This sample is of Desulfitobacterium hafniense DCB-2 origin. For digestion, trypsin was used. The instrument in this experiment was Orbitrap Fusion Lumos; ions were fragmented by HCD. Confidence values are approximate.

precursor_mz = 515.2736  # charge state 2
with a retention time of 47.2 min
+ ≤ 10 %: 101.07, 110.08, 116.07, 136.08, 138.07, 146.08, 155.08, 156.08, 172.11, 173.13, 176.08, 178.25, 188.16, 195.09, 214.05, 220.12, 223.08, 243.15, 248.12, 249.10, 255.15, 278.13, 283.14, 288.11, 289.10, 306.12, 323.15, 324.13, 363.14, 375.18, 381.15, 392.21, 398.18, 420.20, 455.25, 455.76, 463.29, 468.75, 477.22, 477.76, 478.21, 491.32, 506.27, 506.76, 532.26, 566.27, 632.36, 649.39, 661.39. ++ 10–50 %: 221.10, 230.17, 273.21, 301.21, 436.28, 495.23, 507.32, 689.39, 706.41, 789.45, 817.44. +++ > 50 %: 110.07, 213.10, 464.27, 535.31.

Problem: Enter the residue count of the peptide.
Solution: 8 amino acid residues.

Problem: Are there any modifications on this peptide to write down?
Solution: Yes. On the peptide: a TMT 6/10/11-plex tag on the N-terminus.

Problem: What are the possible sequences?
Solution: [+229.1629]-AYAPGQHG
Conf.: almost certain

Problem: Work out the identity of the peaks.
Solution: {"535.31": "b3", "110.07": "immonium H", "213.10": "y2", "464.27": "b2", "689.39": "b5", "817.44": "b6", "301.21": "b1", "789.45": "a6", "507.32": "a3", "230.17": "tag ion", "436.28": "a2", "495.23": "y5", "273.21": "a1", "195.09": "y2-H2O", "478.21": "y5-NH3", "324.13": "y3-NH3", "283.14": "internal-PGQ", "661.39": "a5", "632.36": "b4", "101.07": "immonium Q", "506.76": "precursor-NH3^2", "323.15": "y3-H2O", "155.08": "internal-PG", "381.15": "y4-NH3", "136.08": "immonium Y", "566.27": "y6", "420.20": "internal-PGQH", "468.75": "b7-H2O^2", "398.18": "y4", "506.27": "precursor-H2O^2", "477.76": "b7^2"}

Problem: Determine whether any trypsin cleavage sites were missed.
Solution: Count: 0.

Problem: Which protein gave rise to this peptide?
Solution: Small ribosomal subunit protein uS4 (rpsD, B8G1Z3), residues 37 to 44.

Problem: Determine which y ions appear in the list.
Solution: y2, y4, y5 and y6.

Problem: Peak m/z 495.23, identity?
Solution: Ion y5 is the peak at m/z 495.23: the last 5 residues (PGQHG), charge 1+.